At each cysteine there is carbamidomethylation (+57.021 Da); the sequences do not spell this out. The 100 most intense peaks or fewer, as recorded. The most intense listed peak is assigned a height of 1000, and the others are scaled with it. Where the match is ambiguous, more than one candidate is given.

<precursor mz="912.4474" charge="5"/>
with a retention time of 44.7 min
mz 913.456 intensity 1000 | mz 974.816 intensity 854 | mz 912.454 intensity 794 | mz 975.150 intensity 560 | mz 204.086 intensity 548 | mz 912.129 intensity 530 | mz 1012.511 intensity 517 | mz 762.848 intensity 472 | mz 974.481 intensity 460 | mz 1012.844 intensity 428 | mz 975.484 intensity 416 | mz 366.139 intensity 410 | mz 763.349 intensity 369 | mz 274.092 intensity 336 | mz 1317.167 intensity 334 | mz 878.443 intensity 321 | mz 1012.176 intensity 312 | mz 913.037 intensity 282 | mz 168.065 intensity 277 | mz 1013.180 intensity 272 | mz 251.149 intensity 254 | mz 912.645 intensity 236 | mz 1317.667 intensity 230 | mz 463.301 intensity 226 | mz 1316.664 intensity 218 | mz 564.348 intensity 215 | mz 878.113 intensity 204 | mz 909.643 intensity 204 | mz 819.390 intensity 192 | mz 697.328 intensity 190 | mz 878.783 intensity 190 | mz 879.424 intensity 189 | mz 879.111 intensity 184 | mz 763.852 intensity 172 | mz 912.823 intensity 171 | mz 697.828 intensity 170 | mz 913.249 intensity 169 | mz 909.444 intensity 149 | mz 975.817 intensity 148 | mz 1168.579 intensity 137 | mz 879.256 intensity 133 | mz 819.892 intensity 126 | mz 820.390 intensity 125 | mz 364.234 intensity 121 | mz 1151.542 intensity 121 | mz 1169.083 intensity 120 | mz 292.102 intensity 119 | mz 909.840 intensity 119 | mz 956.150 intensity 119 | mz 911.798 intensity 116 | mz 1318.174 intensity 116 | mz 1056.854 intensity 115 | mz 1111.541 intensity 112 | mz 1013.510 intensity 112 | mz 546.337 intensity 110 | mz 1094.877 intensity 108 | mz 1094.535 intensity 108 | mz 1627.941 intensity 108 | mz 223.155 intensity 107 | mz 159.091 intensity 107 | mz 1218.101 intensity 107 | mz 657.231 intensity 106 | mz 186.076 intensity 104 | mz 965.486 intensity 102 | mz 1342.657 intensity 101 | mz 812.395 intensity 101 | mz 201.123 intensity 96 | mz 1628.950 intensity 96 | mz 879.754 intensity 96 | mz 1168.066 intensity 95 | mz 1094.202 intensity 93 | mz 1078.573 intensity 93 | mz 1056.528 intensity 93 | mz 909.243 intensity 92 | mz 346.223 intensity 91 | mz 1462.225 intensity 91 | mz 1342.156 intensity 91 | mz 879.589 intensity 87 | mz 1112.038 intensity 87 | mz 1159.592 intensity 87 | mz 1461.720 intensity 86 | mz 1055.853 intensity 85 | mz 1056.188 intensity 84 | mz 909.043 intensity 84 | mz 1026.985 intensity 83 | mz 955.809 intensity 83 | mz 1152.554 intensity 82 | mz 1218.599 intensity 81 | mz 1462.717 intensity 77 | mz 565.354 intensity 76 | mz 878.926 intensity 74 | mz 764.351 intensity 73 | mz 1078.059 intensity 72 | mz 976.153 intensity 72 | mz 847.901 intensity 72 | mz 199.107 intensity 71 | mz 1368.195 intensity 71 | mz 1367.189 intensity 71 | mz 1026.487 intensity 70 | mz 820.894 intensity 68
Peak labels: 159.091 (imm(W)) | 199.107 (TP internal) | 201.123 (VT internal) | 223.155 (a2) | 251.149 (b2) | 346.223 (b3-H2O) | 364.234 (b3) | 463.301 (b4) | 546.337 (b5-H2O) | 564.348 (b5) | 565.354 (b5 iso1) | 697.328 (b13++) | 697.828 (b13++ iso1) | 762.848 (b14++) | 763.349 (b14++ iso1) | 763.852 (b14++ iso2) | 764.351 (b14++ iso3) | 819.390 (b15++) | 819.892 (b15++ iso1) | 820.390 (b15++ iso2) | 820.894 (b15++ iso3) | 847.901 (b16++) | 878.113 (y22+++) | 878.443 (y22+++ iso1) | 878.783 (y22+++ iso2) | 879.111 (y22+++ iso3) | 909.043 (precursor-NH3^5) | 909.243 (precursor-NH3^5 iso1) | 909.444 (precursor-NH3^5 iso2) | 909.643 (precursor-NH3^5 iso3) | 965.486 (b9) | 974.481 (y25+++) | 974.816 (y25+++ iso1) | 975.150 (y25+++ iso2) | 975.484 (y25+++ iso3) | 1012.176 (y26+++) | 1012.511 (y26+++ iso1) | 1012.844 (y26+++ iso2) | 1013.180 (y26+++ iso3) | 1026.487 (y16++) | 1026.985 (y16++ iso1) | 1055.853 (y27+++) | 1056.188 (y27+++ iso1) | 1056.528 (y27+++ iso2) | 1056.854 (y27+++ iso3) | 1111.541 (y18++) | 1112.038 (y18++ iso1) | 1151.542 (b11) | 1152.554 (b11 iso1) | 1316.664 (y22++) | 1317.167 (y22++ iso1) | 1317.667 (y22++ iso2) | 1318.174 (y22++ iso3) | 1367.189 (y23++)
Sequences that fit: {"HLIVTPSGCGEQNMIGMTPTVIAVHYLDETEQWEKFGLEK": "very strong"}
Formula: C202H313N51O63S3 | Theoretical neutral mass: 4557.2018 Da | Precursor mass error: -0.3 ppm | Share of listed intensity explained: 56% | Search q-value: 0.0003 | Observed mass: 4557.201 Da | Order not fixed by the main ion series: H1-L2, P6-C9, G10-E11, Q12-N13, P19-I22, A23-V24, H25-K40

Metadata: The sample: material: plasma. Enzymatic digestion was performed using trypsin. The fragmentation method was HCD.